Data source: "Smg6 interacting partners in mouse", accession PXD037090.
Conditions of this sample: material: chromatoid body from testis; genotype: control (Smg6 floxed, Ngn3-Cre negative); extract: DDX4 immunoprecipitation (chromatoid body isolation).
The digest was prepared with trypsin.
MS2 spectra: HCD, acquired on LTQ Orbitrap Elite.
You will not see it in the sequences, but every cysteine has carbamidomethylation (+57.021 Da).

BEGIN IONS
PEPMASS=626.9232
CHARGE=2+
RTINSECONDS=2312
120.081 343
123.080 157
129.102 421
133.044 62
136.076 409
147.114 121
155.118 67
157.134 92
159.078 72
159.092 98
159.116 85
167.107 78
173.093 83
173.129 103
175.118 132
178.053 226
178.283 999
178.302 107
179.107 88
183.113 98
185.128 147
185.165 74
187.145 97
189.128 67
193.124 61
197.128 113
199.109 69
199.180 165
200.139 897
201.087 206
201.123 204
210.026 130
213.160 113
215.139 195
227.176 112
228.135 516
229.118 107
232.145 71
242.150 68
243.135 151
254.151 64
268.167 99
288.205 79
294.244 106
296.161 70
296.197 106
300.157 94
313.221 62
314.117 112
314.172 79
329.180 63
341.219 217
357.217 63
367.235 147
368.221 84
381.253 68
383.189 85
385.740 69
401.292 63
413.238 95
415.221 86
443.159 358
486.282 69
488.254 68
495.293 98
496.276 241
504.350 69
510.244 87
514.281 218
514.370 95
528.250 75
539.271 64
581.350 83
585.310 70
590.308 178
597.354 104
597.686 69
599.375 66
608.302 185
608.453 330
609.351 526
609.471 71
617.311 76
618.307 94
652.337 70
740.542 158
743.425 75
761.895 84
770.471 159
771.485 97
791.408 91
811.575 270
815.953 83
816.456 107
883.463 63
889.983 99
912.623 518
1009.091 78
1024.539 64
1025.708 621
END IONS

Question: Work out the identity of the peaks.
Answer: 175.118 -> y1 +R; 288.205 -> y2 +L; 401.292 -> y3 +L; 514.370 -> y4 +L; 740.542 -> y6 +IL; 811.575 -> y7 +A; 912.623 -> y8 +T; 1025.708 -> y9 +L; 228.135 -> b2 +NI; 341.219 -> b3 +L; 504.350 -> y9-H2O 2+; 495.293 -> b5-H2O; 496.276 -> b5-NH3; 609.351 -> b6-NH3; 200.139 -> a2; 313.221 -> a3

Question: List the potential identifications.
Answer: NILTAILLLLR - confident, 99%

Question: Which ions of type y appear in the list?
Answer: y1, y2, y3, y4, y6, y7, y8 and y9.